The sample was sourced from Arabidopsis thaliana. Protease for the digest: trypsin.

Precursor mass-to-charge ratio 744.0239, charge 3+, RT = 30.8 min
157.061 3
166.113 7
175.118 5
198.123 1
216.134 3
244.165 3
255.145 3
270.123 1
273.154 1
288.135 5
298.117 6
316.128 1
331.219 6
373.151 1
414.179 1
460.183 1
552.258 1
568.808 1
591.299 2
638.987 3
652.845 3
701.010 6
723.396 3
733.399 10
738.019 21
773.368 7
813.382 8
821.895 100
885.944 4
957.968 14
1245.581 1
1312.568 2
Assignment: EWGSKPGSGGAASGQNEAIDRR 90%
Modified residues: none; Elemental formula: C91H144N32O34; Share of listed intensity explained: 87%; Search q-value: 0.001; Neutral mass: 2229.050 Da
Fragment matches: 175.118 y(1)+, 331.219 y(2)+, 166.113 y(2)++, 773.368 y(16)++, 821.895 y(17)++, 885.944 y(18)++, 957.968 y(20)++, 638.987 y(20)+++, 701.010 y(21)+++, 316.128 b(2)+, 373.151 b(3)+, 460.183 b(4)+, 813.382 y(17)-NH3++, 298.117 b(2)-H2O+, 288.135 a(2)+, 738.019 prec-H2O+++, 198.123 internal SK-H2O, 216.134 internal SK, 255.145 internal GSK-H2O, 273.154 internal GSK